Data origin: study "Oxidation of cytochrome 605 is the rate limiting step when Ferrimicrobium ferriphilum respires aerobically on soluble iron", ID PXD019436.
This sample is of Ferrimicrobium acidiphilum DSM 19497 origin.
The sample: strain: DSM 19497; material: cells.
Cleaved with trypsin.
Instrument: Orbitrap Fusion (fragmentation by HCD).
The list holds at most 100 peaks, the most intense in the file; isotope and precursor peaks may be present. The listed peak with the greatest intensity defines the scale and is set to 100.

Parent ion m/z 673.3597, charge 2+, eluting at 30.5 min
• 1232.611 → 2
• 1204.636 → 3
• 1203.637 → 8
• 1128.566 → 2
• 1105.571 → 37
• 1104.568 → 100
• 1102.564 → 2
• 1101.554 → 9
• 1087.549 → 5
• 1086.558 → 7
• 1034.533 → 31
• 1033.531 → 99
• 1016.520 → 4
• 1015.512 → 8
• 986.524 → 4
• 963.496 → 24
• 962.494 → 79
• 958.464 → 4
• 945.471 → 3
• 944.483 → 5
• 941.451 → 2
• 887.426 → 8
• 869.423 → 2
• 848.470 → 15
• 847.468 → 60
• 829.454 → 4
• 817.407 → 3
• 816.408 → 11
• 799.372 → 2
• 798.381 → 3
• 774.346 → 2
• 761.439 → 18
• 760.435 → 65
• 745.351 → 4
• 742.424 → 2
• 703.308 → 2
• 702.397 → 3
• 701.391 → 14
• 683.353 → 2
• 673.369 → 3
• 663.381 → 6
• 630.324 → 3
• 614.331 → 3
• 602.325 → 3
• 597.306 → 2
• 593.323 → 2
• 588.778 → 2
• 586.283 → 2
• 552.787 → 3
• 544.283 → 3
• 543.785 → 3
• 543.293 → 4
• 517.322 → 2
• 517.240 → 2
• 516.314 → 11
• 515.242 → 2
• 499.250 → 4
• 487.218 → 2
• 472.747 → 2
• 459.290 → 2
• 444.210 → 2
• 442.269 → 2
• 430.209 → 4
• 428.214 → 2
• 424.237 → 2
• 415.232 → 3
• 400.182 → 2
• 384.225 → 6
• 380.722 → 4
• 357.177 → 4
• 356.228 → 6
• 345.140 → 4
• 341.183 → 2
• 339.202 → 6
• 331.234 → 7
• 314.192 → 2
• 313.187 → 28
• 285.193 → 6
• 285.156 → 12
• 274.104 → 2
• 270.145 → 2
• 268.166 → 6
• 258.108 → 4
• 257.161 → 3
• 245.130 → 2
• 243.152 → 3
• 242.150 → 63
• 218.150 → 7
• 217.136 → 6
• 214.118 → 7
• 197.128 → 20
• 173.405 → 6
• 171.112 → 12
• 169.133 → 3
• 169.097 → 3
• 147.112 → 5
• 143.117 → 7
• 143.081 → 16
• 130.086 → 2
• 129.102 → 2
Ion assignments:
  147.112 y1 +K
  218.150 y2 +A
  331.234 y3 +L
  459.290 y4 +Q
  516.314 y5 +G
  663.381 y6 +F
  760.435 y7 +P
  380.722 y7^2
  847.468 y8 +S
  424.237 y8^2
  962.494 y9 +D
  1033.531 y10 +A
  1104.568 y11 +A
  552.787 y11^2
  1203.637 y12 +V
  602.325 y12^2
  143.081 b2 +AA
  242.150 b3 +V
  313.187 b4 +A
  384.225 b5 +A
  499.250 b6 +D
  586.283 b7 +S
  887.426 b10 +PFG
  1128.566 b12 +QL
  129.102 y1-18
  130.086 y1-17
  442.269 y4-17
  829.454 y8-18
  415.232 y8-18^2
  944.483 y9-18
  945.471 y9-17
  472.747 y9-18^2
  1015.512 y10-18
  1086.558 y11-18
  543.785 y11-18^2
  869.423 b10-18
  285.193 a4
  356.228 a5
  143.117 AV-28 internal
  171.112 AV internal
  245.130 PF internal
  258.108 AAD internal
  274.104 ADS internal
  345.140 AADS internal
  357.177 VAAD internal
  430.209 PFGQ internal
  543.293 PFGQL internal
  614.331 PFGQLA internal
  243.152 b3 13C
  314.192 b4 13C
  517.322 y5 13C
  544.283 y11-18^2 13C
  761.439 y7 13C
  848.470 y8 13C
  963.496 y9 13C
  1016.520 y10-18 13C
  1034.533 y10 13C
  1105.571 y11 13C
  1204.636 y12 13C
Plausible peptides:
1. AAVAADSPFGQLAK (prob. 99%)
PTMs: none | Formula: C60H96N16O19 | Precursor mass error: +0.8 ppm | Explained intensity: 83% | Bond coverage: 12 of 13 | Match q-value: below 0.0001